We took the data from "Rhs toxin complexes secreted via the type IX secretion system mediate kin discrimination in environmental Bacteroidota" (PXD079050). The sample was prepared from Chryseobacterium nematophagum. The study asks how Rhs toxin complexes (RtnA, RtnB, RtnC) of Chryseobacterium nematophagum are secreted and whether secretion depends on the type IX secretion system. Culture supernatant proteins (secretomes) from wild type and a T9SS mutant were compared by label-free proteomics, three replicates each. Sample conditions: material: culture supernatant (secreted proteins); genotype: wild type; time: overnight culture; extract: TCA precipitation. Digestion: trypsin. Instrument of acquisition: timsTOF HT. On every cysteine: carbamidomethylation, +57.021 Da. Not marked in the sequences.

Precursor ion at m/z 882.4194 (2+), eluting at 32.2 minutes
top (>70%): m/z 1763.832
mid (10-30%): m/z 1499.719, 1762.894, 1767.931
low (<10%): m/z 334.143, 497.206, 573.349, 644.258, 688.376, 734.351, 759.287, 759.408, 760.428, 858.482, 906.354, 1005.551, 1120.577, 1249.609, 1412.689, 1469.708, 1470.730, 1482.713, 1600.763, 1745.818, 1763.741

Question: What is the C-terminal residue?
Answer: Arginine, R.

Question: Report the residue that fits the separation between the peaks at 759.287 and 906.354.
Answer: Delta = 147.067; match: phenylalanine (F) (residue mass 147.068).

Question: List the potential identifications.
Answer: YTSYEDFVADNKGVR
Certainty: very strong, 99%

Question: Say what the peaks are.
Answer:
m/z 1763.832: prec
m/z 1499.719: y13
m/z 759.408: y7
m/z 858.482: y8
m/z 1600.763: y14
m/z 1120.577: y10
m/z 688.376: y6
m/z 573.349: y5
m/z 1412.689: y12
m/z 1005.551: y9
m/z 759.287: b6
m/z 644.258: b5
m/z 497.206: b4-18
m/z 334.143: b3-18
m/z 906.354: b7